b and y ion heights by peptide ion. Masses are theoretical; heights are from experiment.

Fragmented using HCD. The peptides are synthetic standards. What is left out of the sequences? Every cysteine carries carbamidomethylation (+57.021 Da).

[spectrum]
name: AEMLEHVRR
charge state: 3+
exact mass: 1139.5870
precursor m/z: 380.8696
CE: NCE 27
175.119; 165 <y1> | 201.087; 141 <b2> | 284.177; 115 <y4++> | 348.699; 108 <y5++> |
405.241; 267 <y6++> | 405.694; 18 <b7++> | 430.288; 18 <y3> | 470.761; 1000 <y7++> |
535.282; 367 <y8++> | 810.381; 22 <b7>

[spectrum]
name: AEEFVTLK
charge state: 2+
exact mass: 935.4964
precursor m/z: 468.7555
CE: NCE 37
147.113; 646 <y1> | 201.087; 860 <b2> | 230.660; 6 <y4++> | 260.197; 511 <y2> |
330.130; 93 <b3> | 361.245; 1000 <y3> | 460.313; 340 <y4> | 607.381; 285 <y5> |
736.424; 271 <y6> | 865.467; 46 <y7>

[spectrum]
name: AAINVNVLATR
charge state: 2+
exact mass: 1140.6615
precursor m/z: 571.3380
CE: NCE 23
143.081; 117 <b2> | 175.119; 41 <y1> | 256.166; 230 <b3> | 276.167; 109 <y2> |
347.204; 250 <y3> | 370.208; 226 <b4> | 443.759; 88 <y8++> | 460.288; 396 <y4> |
469.277; 266 <b5> | 500.301; 675 <y9++> | 535.819; 68 <y10++> | 559.356; 202 <y5> |
583.320; 26 <b6> | 673.399; 1000 <y6> | 682.388; 110 <b7> | 772.468; 496 <y7> |
795.472; 81 <b8> | 886.510; 964 <y8> | 999.595; 130 <y9>

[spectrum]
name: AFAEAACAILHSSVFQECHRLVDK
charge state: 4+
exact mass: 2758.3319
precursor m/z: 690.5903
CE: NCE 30
147.113; 223 <y1> | 219.113; 1000 <b2> | 262.140; 180 <y2> | 290.150; 262 <b3> |
361.208; 39 <y3> | 419.193; 96 <b4> | 581.286; 65 <y14+++> | 666.330; 108 <y10++> |
680.355; 82 <y17+++> | 733.698; 284 <y18+++> | 757.377; 379 <y19+++> | 759.380; 69 <y12++> |
781.056; 578 <y20+++> | 802.896; 159 <y13++> | 824.070; 377 <y21+++> | 847.749; 763 <y22+++> |
871.426; 341 <y14++> | 927.968; 323 <y15++> | 984.510; 263 <y16++> | 1020.028; 233 <y17++> |
1100.043; 176 <y18++> | 1135.562; 124 <y19++>

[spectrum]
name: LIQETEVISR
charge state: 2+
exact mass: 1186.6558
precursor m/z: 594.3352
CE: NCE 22
175.119; 29 <y1> | 227.175; 411 <b2> | 262.151; 151 <y2> | 352.701; 13 <y6++> |
355.234; 225 <b3> | 375.235; 142 <y3> | 474.303; 114 <y4> | 481.251; 1000 <y8++> |
484.277; 98 <b4> | 537.793; 140 <y9++> | 585.324; 218 <b5> | 603.346; 138 <y5> |
704.394; 219 <y6> | 714.367; 20 <b6> | 813.435; 41 <b7> | 833.436; 333 <y7> |
926.519; 28 <b8> | 961.495; 618 <y8> | 1013.551; 6 <b9> | 1074.579; 15 <y9>

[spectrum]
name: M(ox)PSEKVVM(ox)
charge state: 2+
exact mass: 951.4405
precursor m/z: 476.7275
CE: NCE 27
166.053; 1000 <y1> | 245.095; 146 <b2> | 265.122; 267 <y2> | 332.127; 25 <b3> |
364.190; 16 <y3> | 394.205; 40 <b7++> | 403.210; 205 <y7++> | 492.285; 59 <y4> |
589.265; 19 <b5> | 621.328; 80 <y5> | 688.333; 88 <b6> | 708.360; 254 <y6> |
787.402; 159 <b7> | 805.412; 222 <y7>

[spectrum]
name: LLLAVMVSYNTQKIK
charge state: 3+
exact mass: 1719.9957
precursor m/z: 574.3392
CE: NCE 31
147.113; 643 <y1> | 227.175; 942 <b2> | 260.197; 76 <y2> | 540.806; 247 <y9++> |
606.326; 405 <y10++> | 655.860; 406 <y11++> | 691.379; 526 <y12++> | 731.441; 189 <y6> |
747.921; 1000 <y13++> | 804.463; 502 <y14++> | 894.504; 193 <y7> | 981.536; 827 <y8> |
1080.605; 516 <y9> | 1211.645; 282 <y10>

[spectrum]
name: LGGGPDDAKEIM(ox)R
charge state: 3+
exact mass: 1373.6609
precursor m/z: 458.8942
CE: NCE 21
171.113; 118 <b2> | 175.119; 2 <y1> | 228.134; 12 <b3> | 285.156; 11 <b4> |
322.154; 2 <y2> | 346.692; 5 <y5++> | 382.208; 62 <b5> | 382.210; 62 <y6++> |
406.201; 1 <b9++> | 435.238; 5 <y3> | 439.724; 15 <y7++> | 470.722; 1 <b10++> |
497.235; 6 <b6> | 497.237; 6 <y8++> | 527.264; 1 <b11++> | 545.763; 59 <y9++> |
564.281; 11 <y4> | 574.274; 44 <y10++> | 602.785; 521 <y11++> | 612.262; 14 <b7> |
631.296; 1000 <y12++> | 683.299; 1 <b8> | 692.376; 3 <y5> | 763.413; 3 <y6> |
811.394; 1 <b9> | 878.440; 2 <y7> | 940.437; 1 <b10>

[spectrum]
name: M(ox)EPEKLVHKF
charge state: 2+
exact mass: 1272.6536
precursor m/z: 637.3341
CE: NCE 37
166.086; 97 <y1> | 277.085; 429 <b2> | 294.181; 1000 <y2> | 431.240; 809 <y3> |
499.295; 616 <y8++> | 530.309; 202 <y4> | 554.795; 217 <b9++> | 643.393; 181 <y5> |
744.360; 219 <b6> | 771.488; 334 <y6> | 843.428; 316 <b7> | 900.530; 140 <y7> |
980.487; 148 <b8> | 997.583; 919 <y8>